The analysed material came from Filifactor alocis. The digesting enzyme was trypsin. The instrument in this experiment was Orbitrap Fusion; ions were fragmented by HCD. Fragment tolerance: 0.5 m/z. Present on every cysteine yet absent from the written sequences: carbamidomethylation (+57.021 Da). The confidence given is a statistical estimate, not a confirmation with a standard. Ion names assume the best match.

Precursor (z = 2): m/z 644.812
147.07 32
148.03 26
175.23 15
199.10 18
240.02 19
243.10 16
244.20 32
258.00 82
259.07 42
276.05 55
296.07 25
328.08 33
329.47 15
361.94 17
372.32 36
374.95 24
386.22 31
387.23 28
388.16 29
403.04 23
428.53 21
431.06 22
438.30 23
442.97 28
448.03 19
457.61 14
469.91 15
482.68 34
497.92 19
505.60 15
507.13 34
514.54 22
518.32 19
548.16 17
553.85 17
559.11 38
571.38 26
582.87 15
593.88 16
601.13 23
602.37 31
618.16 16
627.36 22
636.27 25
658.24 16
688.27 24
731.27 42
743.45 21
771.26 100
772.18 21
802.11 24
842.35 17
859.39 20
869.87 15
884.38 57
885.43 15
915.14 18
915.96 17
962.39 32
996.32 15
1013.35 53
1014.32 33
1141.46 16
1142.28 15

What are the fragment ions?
{"148.03": "y1", "244.20": "b2", "258.00": "y2-H2O", "276.05": "y2", "386.22": "b7++", "518.32": "y4", "571.38": "b10++", "601.13": "b5", "658.24": "b6", "688.27": "y6", "771.26": "b7", "772.18": "b7 M+1", "884.38": "b8", "885.43": "b8 M+1", "996.32": "b9-NH3", "1013.35": "b9", "1014.32": "b9 M+1", "1141.46": "b10"}

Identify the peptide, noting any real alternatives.
KDGHYGIIEQE
Reliability: almost certain
Could also be: none